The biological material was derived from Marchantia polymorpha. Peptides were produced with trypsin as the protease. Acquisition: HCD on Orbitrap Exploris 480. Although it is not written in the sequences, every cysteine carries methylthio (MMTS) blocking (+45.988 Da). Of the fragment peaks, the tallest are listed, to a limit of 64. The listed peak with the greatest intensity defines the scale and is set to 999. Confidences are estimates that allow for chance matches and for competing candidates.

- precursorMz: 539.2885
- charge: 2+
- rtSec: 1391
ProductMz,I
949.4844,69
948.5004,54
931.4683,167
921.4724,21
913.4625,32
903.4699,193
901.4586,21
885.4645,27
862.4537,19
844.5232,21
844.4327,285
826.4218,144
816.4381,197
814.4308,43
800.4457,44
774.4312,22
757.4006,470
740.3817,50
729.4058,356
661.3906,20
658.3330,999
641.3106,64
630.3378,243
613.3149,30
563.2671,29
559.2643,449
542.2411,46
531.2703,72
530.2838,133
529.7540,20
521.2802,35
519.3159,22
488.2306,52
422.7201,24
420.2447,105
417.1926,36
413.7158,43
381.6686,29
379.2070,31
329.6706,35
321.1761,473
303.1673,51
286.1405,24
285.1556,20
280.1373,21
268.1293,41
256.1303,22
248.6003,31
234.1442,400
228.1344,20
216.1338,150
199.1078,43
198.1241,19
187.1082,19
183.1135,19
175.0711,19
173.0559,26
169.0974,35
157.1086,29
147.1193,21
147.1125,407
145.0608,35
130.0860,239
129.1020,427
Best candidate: RMEAAVVSSK, probability 0.99
Mods: none
Formula: C44H80N14O15S
Mass error: -2.2 ppm
Matched intensity: 89%
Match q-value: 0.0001
Fragment assignments: 129.1020 (y1-H2O+); 130.0860 (y1-NH3+); 147.1125 (y1+); 169.0974 (internal VS-H2O); 175.0711 (internal SS); 187.1082 (internal VS); 216.1338 (y2-H2O+); 234.1442 (y2+); 280.1373 (b5++); 303.1673 (y3-H2O+); 321.1761 (y3+); 329.6706 (b6++); 379.2070 (b7++); 413.7158 (b8-H2O++); 417.1926 (b3+); 420.2447 (y4+); 422.7201 (b8++); 488.2306 (b4+); 519.3159 (y5+); 530.2838 (precursor-H2O++); 531.2703 (a5+); 542.2411 (b5-NH3+); 559.2643 (b5+); 630.3378 (a6+); 641.3106 (b6-NH3+); 658.3330 (b6+); 661.3906 (y7+); 729.4058 (a7+); 740.3817 (b7-NH3+); 757.4006 (b7+); 816.4381 (a8+); 826.4218 (b8-H2O+); 844.4327 (b8+); 903.4699 (y9-H2O+); 913.4625 (b9-H2O+); 921.4724 (y9+); 931.4683 (b9+)